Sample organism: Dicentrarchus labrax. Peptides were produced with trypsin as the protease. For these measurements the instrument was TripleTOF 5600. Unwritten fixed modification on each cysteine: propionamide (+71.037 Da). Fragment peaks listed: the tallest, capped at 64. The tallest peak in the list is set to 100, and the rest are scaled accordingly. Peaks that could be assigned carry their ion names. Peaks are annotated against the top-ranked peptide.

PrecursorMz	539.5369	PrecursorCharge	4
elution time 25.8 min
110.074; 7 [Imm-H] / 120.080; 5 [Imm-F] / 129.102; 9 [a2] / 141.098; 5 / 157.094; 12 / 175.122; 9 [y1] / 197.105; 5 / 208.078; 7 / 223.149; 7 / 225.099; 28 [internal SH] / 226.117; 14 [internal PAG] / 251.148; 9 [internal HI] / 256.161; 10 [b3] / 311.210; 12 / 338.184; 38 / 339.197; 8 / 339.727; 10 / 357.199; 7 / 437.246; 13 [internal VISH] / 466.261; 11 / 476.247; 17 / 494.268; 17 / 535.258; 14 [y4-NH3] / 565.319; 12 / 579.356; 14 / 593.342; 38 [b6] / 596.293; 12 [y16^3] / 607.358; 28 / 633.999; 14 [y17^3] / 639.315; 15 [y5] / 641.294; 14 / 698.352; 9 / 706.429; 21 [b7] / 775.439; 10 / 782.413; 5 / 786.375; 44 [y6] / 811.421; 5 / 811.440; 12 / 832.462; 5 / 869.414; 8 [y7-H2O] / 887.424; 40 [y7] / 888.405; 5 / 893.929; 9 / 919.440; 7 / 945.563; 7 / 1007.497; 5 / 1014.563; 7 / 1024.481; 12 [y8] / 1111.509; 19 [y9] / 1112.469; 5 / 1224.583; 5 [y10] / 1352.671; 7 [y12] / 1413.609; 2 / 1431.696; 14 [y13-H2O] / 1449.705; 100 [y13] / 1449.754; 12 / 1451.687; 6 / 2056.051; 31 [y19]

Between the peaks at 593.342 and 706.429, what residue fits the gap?
The interval measures 113.087 and matches leucine or isoleucine (L/I), residue mass 113.084.

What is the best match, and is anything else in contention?
VGVISHIPAGISHTFSFTER (99%)

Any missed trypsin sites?
Missed cleavages: none.